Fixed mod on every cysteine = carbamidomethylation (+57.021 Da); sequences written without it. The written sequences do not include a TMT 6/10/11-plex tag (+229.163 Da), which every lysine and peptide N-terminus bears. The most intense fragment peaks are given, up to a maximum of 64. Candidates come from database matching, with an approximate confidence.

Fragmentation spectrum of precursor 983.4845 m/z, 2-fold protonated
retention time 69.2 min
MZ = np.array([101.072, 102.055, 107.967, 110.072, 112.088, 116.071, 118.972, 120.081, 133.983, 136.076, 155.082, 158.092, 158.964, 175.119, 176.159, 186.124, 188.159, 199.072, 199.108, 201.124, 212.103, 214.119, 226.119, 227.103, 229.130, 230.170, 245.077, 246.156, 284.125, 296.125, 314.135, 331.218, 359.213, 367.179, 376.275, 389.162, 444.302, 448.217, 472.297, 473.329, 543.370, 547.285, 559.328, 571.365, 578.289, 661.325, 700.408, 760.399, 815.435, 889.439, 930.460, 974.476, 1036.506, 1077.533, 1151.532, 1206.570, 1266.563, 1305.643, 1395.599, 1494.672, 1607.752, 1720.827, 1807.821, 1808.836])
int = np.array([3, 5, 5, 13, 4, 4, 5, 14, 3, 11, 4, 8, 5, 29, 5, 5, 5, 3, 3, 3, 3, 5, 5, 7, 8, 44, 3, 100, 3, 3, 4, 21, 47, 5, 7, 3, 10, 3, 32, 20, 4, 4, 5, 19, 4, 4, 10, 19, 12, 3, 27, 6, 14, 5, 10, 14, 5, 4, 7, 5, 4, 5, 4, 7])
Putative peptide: ELVEDDFEVNVSDAR, probability 0.99
Formula: C81[13C]4H133N20[15N]O32
Monoisotopic mass: 1964.9530 Da
Precursor mass error: +0.7 ppm
Matched intensity: 77%
Source protein: ESF1 homolog (Esf1, Q3V1V3)
Taxon: Mus musculus
Neutral mass: 1964.954 Da
Fragment ions: 246.156 y_2, 359.213 b_1, 230.170 tag ion, 472.297 b_2, 175.119 y_1, 930.460 b_6, 331.218 a_1, 760.399 y_7, 571.365 b_3, 120.081 imm F, 1036.506 y_9, 1206.570 b_8, 815.435 b_5, 444.302 a_2, 1151.532 y_10, 700.408 b_4, 158.092 y_1-NH3, 229.130 y_2-NH3, 1395.599 y_12, 974.476 prec-H2O 2+, 102.055 imm E, 214.119 int VN, 186.124 int VN-CO, 1266.563 y_11, 1077.533 b_7, 1494.672 y_13, 661.325 y_6, 543.370 a_3, 1607.752 y_14, 1305.643 b_9, 547.285 y_5, 112.088 imm R-NH3, 448.217 y_4, 889.439 y_8, 245.077 int ED

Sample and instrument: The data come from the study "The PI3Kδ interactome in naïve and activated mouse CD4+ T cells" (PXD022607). The sample was obtained from Mus musculus. Experimental condition: material: CD4+ T cell blasts; extract: streptavidin affinity purification; mixed: p110δ-AviTag vs control pull-down, unstimulated vs TCR-stimulated. The protease here was trypsin. The instrument was Q Exactive Plus, and the fragmentation method was HCD.